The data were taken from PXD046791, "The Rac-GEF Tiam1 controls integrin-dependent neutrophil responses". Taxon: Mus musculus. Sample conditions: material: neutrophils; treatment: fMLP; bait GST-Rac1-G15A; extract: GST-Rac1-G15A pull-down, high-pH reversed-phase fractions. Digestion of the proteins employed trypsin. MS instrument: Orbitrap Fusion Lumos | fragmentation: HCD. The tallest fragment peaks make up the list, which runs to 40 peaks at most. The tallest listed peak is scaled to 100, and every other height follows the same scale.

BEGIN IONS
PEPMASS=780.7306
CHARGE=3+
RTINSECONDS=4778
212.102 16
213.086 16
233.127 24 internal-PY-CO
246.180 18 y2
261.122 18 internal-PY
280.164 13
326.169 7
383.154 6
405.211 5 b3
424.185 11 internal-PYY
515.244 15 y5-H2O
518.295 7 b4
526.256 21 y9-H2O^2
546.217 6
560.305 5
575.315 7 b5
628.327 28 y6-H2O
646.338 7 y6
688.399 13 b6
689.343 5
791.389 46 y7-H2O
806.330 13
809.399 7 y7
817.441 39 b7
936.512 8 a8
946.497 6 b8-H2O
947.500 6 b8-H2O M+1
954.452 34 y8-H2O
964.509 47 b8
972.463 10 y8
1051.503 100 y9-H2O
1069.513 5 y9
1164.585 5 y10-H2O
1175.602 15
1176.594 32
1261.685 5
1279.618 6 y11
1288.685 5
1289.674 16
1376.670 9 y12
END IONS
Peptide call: KFELGLEFPN[Ammonia-loss]LPYYIDGDVK
Chance of being right: 45%
Runners-up: none
Observed mass: 2339.170 Da